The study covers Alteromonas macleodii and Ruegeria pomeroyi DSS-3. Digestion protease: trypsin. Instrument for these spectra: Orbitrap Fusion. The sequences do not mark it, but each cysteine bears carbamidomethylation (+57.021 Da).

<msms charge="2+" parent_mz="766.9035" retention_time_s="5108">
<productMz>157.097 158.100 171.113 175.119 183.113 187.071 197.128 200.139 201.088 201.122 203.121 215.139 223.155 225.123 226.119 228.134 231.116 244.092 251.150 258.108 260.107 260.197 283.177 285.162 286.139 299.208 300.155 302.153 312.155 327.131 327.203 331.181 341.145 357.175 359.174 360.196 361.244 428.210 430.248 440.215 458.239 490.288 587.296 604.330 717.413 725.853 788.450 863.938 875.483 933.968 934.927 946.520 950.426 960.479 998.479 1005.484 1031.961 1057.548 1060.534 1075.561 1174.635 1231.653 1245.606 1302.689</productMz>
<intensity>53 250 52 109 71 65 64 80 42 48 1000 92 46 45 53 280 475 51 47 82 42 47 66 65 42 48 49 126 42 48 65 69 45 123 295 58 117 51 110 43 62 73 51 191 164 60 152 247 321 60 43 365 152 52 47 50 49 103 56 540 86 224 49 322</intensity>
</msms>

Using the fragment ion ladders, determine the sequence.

The 2+ precursor at m/z 766.9035 corresponds to a neutral mass of 1531.792 Da.

y series, read from the C-terminus, starting from water plus a proton (19.018):
y2 260.197: +241.179 = tentatively K + L/I, order unknown
y3 361.244: +101.047 = T
y4 490.288: +129.044 = E
y5 604.330: +114.042 = N
y6 717.413: +113.083 = L/I
y7 788.450: +71.037 = A
y8 875.483: +87.033 = S
y9 946.520: +71.037 = A
y10 1075.561: +129.041 = E
y11 1174.635: +99.074 = V
y12 1231.653: +57.018 = G
y13 1302.689: +71.036 = A
Subtracting the last y ion from MH+: 230.11 = tentatively M + V, order unknown

Here is the b series, read from the N-terminus and starting from a proton (1.007):
b2 231.116: +230.109 = tentatively E + T, or M + V, order unknown
b3 302.153: +71.037 = A
b4 359.174: +57.021 = G
b5 458.239: +99.065 = V

That gives <gap 230.109>AGVEASALNET<gap 241.179>; these steps do not settle the rest. Read L as L or I.

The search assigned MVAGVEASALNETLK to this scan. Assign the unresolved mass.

230.109 = MV (calculated 230.109)
241.179 = LK (calculated 241.179)
Peptide mass: 1531.792 Da (calculated).

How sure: 99%
Interpreted peaks: y(2) +LK (260.197); y(3) +T (361.244); y(4) +E (490.288); y(5) +N (604.330); y(6) +L (717.413); y(7) +A (788.450); y(8) +S (875.483); y(9) +A (946.520); y(10) +E (1075.561); y(11) +V (1174.635); y(12) +G (1231.653); y(13) +A (1302.689); b(2) +MV (231.116); b(3) +A (302.153); b(4) +G (359.174); b(5) +V (458.239); y(10)-H2O (1057.548); a(2) (203.121); a(4) (331.181); a(5) (430.248); GV internal (157.097); VA internal (171.113); TL-H2O internal (197.128); LN-CO internal (200.139); EA internal (201.088); TL internal (215.139); LN internal (228.134); NE internal (244.092); GVE internal (286.139); VEA internal (300.155); VAGV internal (327.203); LNE internal (357.175)